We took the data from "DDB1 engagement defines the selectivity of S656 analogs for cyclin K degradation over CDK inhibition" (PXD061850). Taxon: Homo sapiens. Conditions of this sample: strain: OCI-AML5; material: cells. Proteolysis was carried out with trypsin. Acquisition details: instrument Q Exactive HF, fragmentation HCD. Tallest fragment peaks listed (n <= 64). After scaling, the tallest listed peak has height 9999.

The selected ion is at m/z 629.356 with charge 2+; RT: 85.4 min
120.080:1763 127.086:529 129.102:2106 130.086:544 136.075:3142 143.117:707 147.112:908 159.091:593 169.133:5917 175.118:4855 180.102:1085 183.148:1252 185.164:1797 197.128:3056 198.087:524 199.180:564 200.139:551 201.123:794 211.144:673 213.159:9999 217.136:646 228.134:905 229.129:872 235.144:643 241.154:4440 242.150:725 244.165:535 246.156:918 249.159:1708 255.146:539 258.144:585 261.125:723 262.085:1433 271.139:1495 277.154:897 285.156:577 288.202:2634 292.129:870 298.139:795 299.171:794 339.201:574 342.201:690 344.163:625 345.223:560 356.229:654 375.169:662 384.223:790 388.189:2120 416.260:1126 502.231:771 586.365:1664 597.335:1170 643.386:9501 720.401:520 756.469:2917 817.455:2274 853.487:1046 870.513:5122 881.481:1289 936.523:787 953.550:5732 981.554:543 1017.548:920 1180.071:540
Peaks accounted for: 175.118 = y1 | 200.139 = int NL-CO | 213.159 = a2 | 228.134 = int NL | 229.129 = y2-NH3 | 241.154 = b2 | 242.150 = int GLA | 246.156 = y2 | 261.125 = int LM[Oxidation] | 262.085 = int M[Oxidation]N | 285.156 = int NLG | 299.171 = int GGLA | 345.223 = y3 | 375.169 = int LM[Oxidation]N | 388.189 = b3 | 416.260 = y4 | 502.231 = b4 | 586.365 = y6 | 643.386 = y7 | 756.469 = y8 | 853.487 = y9-NH3 | 870.513 = y9 | 953.550 = y10-CH4SO | 1017.548 = y10
Candidate: [Delta:H(2)C(2)]-TLM[Oxidation]NLGGLAVAR
Chance of being right: 85%
Modifications: an acetaldehyde adduct on the N-terminus and oxidation on M3
Intensity explained: 55%
Bonds covered: 9 of 11
Protein: Transgelin-2 (TAGLN2, P37802)